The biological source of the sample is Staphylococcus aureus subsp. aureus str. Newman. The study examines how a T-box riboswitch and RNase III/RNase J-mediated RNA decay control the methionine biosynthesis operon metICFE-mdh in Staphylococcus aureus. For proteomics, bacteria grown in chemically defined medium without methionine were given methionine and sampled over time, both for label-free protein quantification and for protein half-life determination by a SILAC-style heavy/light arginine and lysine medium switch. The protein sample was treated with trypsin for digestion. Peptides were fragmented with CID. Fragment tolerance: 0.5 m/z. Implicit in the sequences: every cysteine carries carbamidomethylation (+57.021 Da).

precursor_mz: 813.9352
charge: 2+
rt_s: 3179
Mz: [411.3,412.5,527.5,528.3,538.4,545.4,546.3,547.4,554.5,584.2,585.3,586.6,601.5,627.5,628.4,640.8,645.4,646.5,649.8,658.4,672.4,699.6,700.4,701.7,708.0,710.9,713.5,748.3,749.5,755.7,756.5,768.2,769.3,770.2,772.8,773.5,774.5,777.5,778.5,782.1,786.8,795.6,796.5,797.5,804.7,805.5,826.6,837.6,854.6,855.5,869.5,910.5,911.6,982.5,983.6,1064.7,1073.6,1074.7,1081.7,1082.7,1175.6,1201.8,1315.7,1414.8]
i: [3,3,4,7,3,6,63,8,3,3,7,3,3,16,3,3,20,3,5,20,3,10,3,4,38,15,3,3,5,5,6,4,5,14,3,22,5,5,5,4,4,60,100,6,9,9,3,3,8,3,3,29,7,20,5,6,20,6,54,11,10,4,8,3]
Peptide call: VIVNQYHQVPTYR(+10)
Assignment confidence: 99%
Modified residues: a heavy SILAC label on R13
Precursor error: +0.3 ppm
Share of listed intensity explained: 52%
Cleavages seen: 8 of 12
Source protein: Type II NADH:quinone oxidoreductase (NWMN_0809, A0A0H3K7R5)
Residues: 251-263
Neutral mass: 1625.856 Da
Residues the ladder does not order: V1-I2, P10-R13
Labelled peaks: y4 546.3 | y4 M+1 547.4 | b5 554.5 | y9^2+ 601.5 | y5-H2O 627.5 | y5 645.4 | y5 M+1 646.5 | y10^2+ 658.4 | y11^2+ 708.0 | y6-NH3 756.5 | y6 773.5 | y6 M+1 774.5 | b7 854.6 | b7 M+1 855.5 | y7 910.5 | y7 M+1 911.6 | b8 982.5 | b8 M+1 983.6 | y8 1073.6 | y8 M+1 1074.7 | b9 1081.7 | b9 M+1 1082.7 | y9 1201.8 | y10 1315.7